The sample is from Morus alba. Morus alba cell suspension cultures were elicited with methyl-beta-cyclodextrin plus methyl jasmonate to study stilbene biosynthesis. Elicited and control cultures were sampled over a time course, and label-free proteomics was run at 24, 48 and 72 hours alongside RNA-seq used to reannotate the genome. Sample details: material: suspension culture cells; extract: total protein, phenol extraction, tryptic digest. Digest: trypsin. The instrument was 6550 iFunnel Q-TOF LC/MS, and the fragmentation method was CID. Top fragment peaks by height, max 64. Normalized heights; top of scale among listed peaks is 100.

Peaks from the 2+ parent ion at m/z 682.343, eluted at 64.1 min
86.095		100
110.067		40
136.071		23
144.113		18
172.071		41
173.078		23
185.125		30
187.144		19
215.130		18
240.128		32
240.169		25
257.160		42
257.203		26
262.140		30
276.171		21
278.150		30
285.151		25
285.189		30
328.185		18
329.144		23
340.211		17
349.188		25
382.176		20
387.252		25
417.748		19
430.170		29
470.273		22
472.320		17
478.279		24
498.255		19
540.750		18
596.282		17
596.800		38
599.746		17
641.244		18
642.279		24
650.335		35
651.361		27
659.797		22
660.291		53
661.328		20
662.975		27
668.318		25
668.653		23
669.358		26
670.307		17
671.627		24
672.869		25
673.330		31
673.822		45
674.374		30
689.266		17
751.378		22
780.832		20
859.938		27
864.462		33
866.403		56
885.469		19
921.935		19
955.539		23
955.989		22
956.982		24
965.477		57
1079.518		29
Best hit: GNINVDTPFGAMK - firm, 99%
PTMs: none; Calculated monoisotopic mass: 1362.6602 Da; Share of listed intensity explained: 35%; Bond coverage: 8 of 12; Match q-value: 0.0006; Protein: Late embryogenesis abundant protein Lea14-A (L484_020339, W9RF40)
Fragment assignments: [(86.095, "imm. L/I"), (172.071, "b2"), (257.160, "a3"), (278.150, "y2"), (285.151, "b3"), (329.144, "internal NVD"), (349.188, "y3"), (382.176, "b4-NH3"), (596.800, "y11++"), (650.335, "y6"), (673.330, "precursor-H2O++"), (673.822, "precursor-NH3++"), (751.378, "y7"), (866.403, "y8"), (965.477, "y9"), (1079.518, "y10")]